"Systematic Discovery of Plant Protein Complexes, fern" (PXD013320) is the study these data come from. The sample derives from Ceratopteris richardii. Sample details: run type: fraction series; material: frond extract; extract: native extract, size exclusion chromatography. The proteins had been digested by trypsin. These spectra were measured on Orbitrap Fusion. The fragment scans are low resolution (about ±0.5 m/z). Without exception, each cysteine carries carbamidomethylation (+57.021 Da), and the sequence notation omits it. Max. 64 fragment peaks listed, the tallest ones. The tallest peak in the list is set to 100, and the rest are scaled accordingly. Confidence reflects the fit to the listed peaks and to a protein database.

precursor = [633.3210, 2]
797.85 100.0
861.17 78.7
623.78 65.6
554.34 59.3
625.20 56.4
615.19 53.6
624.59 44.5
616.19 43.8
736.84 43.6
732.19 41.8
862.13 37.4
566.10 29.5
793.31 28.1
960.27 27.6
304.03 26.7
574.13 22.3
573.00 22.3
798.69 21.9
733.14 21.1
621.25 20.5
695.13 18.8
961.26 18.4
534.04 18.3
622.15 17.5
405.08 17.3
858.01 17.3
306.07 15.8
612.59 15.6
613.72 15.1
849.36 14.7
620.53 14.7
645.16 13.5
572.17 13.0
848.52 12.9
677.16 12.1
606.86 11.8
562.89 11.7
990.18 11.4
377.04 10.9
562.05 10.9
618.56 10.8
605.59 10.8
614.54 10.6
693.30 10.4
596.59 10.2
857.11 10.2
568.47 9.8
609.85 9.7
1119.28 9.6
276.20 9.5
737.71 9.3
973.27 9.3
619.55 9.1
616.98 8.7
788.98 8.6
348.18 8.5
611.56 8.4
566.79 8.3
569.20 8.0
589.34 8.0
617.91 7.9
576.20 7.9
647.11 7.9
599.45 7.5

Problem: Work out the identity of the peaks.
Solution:
b3	306.07
a4	377.04
b4	405.08
b5	534.04
y10²⁺	554.34
y5	574.13
b6	621.25
parent-NH3²⁺	625.20
y6	645.16
y7	732.19
y7 M+1	733.14
y8	861.17
y8 M+1	862.13
y9	960.27
y9 M+1	961.26
b10-NH3	973.27
b11	1119.28

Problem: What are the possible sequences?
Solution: SAFVESANALEK
Confidence: high
Next best: n/a

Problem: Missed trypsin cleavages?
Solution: None present.

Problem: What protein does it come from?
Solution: Maintenance of Photosystem II under High light 2 C-terminal domain-containing protein (KP509_30G065600, A0A8T2R472), residues 192 to 203.

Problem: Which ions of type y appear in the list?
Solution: y5, y6, y7, y8, y9 and y10.

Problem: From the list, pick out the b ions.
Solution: b3, b4, b5, b6 and b11.